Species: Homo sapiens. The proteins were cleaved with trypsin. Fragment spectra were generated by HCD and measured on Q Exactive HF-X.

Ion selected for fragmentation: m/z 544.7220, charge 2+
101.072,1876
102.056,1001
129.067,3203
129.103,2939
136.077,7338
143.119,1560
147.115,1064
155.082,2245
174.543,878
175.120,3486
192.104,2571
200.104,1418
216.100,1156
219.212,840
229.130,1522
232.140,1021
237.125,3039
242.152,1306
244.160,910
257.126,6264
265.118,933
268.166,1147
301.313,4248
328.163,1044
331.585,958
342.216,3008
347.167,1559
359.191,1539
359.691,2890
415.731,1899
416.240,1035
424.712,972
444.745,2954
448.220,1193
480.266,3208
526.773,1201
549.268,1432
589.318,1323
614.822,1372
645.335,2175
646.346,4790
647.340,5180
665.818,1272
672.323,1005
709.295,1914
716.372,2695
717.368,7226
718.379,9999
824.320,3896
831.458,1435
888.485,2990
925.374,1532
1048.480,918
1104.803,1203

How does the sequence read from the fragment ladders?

The uncharged mass of the precursor at m/z 544.7220 (2+) is 1087.429 Da.

Beginning at water plus a proton (19.018), read the y ions from the C-terminus:
y1 175.120: +156.102 = R
y2 232.140: +57.020 = G
y4 448.220: +216.080 = a gap that fits D + T, or E + S (order open)
y5 549.268: +101.048 = T
y6 709.295: +160.027 = C(+57.02)
y7 824.320: +115.025 = D
y8 925.374: +101.054 = T
Last y ion to whole peptide (MH+): 163.06 = Y

These singly charged ions give only part of the sequence: YTDC[+57.0215]T<gap 216.080>GR.

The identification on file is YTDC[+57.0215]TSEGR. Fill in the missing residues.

Gap 216.080 -> SE (216.075)
Total: 1087.424 Da calculated, 1087.429 Da from the precursor.

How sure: 99%
What each peak is: imm Y (136.077); y(7) (824.320); y(1) (175.120); a(2) (237.125); y(6) (709.295); y(8) (925.374); y(5) (549.268); y(4) (448.220); y(4)-NH3++ (216.100); y(2) (232.140); imm E (102.056); b(2) (265.118)